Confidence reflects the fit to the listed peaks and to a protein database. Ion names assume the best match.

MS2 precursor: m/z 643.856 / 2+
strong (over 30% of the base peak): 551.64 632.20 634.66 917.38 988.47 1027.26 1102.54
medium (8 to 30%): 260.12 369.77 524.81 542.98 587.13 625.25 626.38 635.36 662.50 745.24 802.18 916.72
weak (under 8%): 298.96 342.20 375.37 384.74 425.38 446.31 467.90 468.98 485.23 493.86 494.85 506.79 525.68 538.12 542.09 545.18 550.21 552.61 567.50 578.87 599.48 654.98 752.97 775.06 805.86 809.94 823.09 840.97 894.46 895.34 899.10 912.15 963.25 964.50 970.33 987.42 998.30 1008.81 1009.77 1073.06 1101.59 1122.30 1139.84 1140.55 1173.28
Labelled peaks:
y2 +LK: 260.12
y5 +VAD: 545.18
y6 +S: 632.20
y7 +L: 745.24
y8 +G: 802.18
y9 +N[Deamidated]: 917.38
y10 +A: 988.47
y11 +N: 1102.54
y11^2+: 551.64
y12^2+ +A: 587.13
b3 +IAN: 298.96
b4 +A: 369.77
b5 +N[Deamidated]: 485.23
b6 +G: 542.09
b11: 1027.26
b12 +L: 1140.55
y10-H2O: 970.33
b10-H2O: 894.46
b12-H2O: 1122.30
a4: 342.20
precursor-H2O^2+: 634.66
Best hit: IANAN[Deamidated]GLSVADLK
Estimated probability: 99%
Elemental formula: C55H95N15O20 | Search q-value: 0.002 | Species: Trichococcus patagoniensis | Order not shown by the fragments: V9-D11

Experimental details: Species sampled: Trichococcus patagoniensis. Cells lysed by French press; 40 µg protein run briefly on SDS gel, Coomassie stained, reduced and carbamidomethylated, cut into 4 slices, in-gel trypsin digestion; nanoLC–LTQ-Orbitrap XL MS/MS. Conditions of this sample: strain: DSM 18806T; material: cells; treatment: growth at 0 °C; extract: French press lysate, in-gel tryptic digest; fraction: gel slice a. Cleavage enzyme: trypsin. The method of fragmentation was CID. MS2 resolution: low (0.5 m/z tolerance).